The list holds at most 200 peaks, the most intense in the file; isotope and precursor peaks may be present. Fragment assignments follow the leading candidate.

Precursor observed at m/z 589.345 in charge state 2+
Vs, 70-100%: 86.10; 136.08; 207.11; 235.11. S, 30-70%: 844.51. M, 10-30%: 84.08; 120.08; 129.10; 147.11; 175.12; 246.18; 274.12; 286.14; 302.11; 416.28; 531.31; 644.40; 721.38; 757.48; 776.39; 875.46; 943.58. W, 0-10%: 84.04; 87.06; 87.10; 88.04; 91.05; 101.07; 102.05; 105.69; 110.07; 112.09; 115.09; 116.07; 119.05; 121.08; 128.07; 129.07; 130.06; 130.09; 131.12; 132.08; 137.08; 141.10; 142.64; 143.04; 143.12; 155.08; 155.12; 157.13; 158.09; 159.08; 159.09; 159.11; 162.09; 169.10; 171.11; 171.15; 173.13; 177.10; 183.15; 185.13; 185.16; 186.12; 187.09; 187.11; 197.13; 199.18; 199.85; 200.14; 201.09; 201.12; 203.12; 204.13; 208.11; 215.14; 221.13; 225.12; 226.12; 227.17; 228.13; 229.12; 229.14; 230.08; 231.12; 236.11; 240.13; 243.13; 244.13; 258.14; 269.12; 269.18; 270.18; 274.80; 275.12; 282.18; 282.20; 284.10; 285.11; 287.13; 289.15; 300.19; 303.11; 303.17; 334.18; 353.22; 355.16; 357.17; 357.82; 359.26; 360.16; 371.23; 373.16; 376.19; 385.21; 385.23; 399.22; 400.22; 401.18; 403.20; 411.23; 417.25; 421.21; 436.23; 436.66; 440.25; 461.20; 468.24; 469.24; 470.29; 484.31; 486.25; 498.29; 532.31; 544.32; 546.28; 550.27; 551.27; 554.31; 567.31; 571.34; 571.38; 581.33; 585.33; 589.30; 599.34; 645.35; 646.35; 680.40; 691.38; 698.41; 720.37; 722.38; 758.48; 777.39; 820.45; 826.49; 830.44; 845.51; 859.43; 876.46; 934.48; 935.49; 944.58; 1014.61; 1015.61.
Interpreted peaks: 84.08 -> K-NH3 immonium, 86.10 -> L/I immonium, 87.10 -> L/I immonium+i, 88.04 -> D immonium, 129.10 -> y1-H2O, 130.09 -> y1-NH3, 136.08 -> Y immonium, 137.08 -> Y immonium+i, 143.12 -> internal AV-CO, 147.11 -> y1, 159.11 -> internal VS-CO, 169.10 -> internal VS-H2O, 171.11 -> internal AV, 173.13 -> internal SI-CO, 187.11 -> internal VS, 199.18 -> internal IL-CO, 201.12 -> internal SI, 207.11 -> a2, 208.11 -> a2+i, 227.17 -> internal IL, 229.12 -> internal LD, 235.11 -> b2, 236.11 -> b2+i, 240.13 -> internal AVS-H2O, 246.18 -> y2, 258.14 -> internal AVS, 270.18 -> internal GLV, 282.18 -> internal VSI-H2O, 286.14 -> internal LDG, 300.19 -> internal VSI, 334.18 -> b3, 359.26 -> y3, 371.23 -> internal AVSI, 385.21 -> internal DGLV, 399.22 -> internal ILDG, 400.22 -> internal ILDG+i, 403.20 -> b4-H2O, 416.28 -> y4, 421.21 -> b4, 531.31 -> y5, 532.31 -> y5+i, 644.40 -> y6, 757.48 -> y7, 758.48 -> y7+i, 826.49 -> y8-H2O, 844.51 -> y8, 845.51 -> y8+i, 943.58 -> y9, 944.58 -> y9+i, 1014.61 -> y10
Rank 1: YAVSILDGLVK
Match probability: 0.99
Explained intensity: 62%
Species: Phaeodactylum tricornutum
Measured neutral mass: 1176.675 Da
Order taken from the database: none

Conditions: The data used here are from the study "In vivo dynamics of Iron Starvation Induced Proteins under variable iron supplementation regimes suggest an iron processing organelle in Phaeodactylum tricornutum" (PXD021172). The sample was sourced from Phaeodactylum tricornutum. Sample details: material: cells. Protease used: trypsin. Run on Q Exactive Plus.